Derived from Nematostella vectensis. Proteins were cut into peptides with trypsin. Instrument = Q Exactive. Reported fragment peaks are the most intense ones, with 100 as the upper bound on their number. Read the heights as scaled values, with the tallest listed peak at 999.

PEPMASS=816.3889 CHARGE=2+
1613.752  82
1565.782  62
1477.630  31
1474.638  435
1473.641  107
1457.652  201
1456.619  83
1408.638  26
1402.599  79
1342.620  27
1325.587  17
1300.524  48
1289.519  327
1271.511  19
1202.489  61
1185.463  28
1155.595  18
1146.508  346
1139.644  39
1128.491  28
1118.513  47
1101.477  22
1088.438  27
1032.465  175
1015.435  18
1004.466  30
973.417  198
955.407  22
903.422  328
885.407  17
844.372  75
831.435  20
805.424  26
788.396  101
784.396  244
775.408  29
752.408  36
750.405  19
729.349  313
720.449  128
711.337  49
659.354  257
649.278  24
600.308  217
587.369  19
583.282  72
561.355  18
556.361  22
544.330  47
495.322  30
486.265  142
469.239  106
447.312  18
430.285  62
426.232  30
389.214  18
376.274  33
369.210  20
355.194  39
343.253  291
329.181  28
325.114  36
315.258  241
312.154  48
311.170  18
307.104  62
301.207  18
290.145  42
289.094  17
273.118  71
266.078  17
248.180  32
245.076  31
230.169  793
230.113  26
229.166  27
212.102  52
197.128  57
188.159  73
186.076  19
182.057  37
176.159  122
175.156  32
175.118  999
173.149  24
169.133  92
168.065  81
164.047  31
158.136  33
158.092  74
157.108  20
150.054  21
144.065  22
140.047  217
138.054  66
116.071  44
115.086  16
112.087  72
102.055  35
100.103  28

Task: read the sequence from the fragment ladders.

Precursor m/z 816.3889, charge 2+, neutral mass 1630.763 Da.

y series, read from the C-terminus, beginning at water plus a proton (19.018):
y1 175.118: +156.100 = R
y2 290.145: +115.027 = D
y3 389.214: +99.069 = V
y4 486.265: +97.051 = P
y5 600.308: +114.043 = N
y6 729.349: +129.041 = E
y7 844.372: +115.023 = D
y8 973.417: +129.045 = E
y9 1088.438: +115.021 = D
y10 1202.489: +114.051 = N
y11 1289.519: +87.030 = S
The last y ion falls 342.25 short of MH+, which corresponds to L/I with the terminal +229.16

Starting from a proton (1.007), the b series reads from the N-terminus:
b1 343.253: +342.246 = L/I with the terminal +229.16
b2 430.285: +87.032 = S
b3 544.330: +114.045 = N
b4 659.354: +115.024 = D
b5 788.396: +129.042 = E
b6 903.422: +115.026 = D
b7 1032.465: +129.043 = E
b8 1146.508: +114.043 = N
b10 1342.620: +196.112 = possibly P + V (order not shown)
b11 1457.652: +115.032 = D
From the end of the b ladder to the whole peptide (MH+, less water): 156.11 = R

Matched peptide: [TMT6plex]-ISNDEDENPVDR. Calculated mass: 1630.764 Da. The mass differences alone cannot distinguish L from I.

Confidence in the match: 99%
Assignments: {"102.06": "immonium E", "112.09": "immonium R-17", "157.11": "y1-18", "158.09": "y1-17", "169.13": "internal-PV-28", "175.12": "y1", "197.13": "internal-PV", "212.10": "internal-NP", "230.17": "intact tag", "245.08": "internal-DE", "273.12": "y2-17", "290.15": "y2", "311.17": "internal-NPV", "312.15": "internal-PVD", "315.26": "a1", "343.25": "b1", "389.21": "y3", "430.29": "b2", "469.24": "y4-17", "486.27": "y4", "544.33": "b3", "583.28": "y5-17", "600.31": "y5", "659.35": "b4", "711.34": "y6-18", "729.35": "y6", "788.40": "b5", "844.37": "y7", "885.41": "b6-18", "903.42": "b6", "955.41": "y8-18", "973.42": "y8", "1004.47": "a7", "1015.44": "b7-17", "1032.47": "b7", "1088.44": "y9", "1118.51": "a8", "1128.49": "b8-18", "1146.51": "b8", "1185.46": "y10-17", "1202.49": "y10", "1271.51": "y11-18", "1289.52": "y11", "1342.62": "b10", "1457.65": "b11"}